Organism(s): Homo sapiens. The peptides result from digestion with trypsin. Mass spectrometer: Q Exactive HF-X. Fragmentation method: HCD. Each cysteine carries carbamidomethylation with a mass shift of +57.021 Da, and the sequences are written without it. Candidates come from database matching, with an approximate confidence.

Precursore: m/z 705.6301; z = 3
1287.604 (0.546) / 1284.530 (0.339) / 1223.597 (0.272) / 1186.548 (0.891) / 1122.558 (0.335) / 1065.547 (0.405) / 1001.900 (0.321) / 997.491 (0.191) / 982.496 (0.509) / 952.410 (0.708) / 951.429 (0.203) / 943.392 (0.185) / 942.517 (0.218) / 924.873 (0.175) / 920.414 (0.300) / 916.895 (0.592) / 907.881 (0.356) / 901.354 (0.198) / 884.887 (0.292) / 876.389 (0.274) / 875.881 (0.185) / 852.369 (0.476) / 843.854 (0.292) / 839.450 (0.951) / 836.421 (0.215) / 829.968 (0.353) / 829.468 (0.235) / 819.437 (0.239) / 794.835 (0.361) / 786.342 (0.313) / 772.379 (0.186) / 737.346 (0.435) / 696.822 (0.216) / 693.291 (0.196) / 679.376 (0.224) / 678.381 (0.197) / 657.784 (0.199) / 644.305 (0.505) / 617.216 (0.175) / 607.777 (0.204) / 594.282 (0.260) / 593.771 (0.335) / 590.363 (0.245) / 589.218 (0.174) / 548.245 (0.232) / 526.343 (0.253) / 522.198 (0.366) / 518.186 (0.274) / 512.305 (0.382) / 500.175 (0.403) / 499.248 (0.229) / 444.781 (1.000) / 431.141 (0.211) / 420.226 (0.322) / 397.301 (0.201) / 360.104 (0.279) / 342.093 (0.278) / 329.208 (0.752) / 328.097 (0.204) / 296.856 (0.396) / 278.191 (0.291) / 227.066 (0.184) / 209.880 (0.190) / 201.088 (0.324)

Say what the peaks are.
342.09 [int. EDD-H2O] | 360.10 [int. EDD] | 397.30 [y3] | 431.14 [int. AEDD] | 518.19 [int. DDWT] | 526.34 [y4] | 644.31 [y11-H3PO4 2+] | 693.29 [y11 2+] | 737.35 [y12-H3PO4 2+] | 843.85 [y13 2+] | 852.37 [y14-H3PO4 2+] | 901.35 [y14 2+] | 916.90 [y15-H3PO4 2+] | 951.43 [y7] | 952.41 [y16-H3PO4 2+] | 982.50 [y8-H3PO4] | 1186.55 [y10-H3PO4] | 1284.53 [y10] | 1287.60 [y11-H3PO4]

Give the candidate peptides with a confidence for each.
  LAEDDWTGM[Oxidation]ES[Phospho]EEENK[Label:2H(4)]K[Label:2H(4)] - confident, 99%

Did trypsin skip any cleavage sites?
No.

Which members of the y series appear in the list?
y3, y4, y7, y10, y11, y13 and y14.

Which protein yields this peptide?
Snurportin-1 (SNUPN, O95149), residues 65 to 81.

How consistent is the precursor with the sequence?
The computed m/z is 705.6286; the error is therefore +2.2 ppm.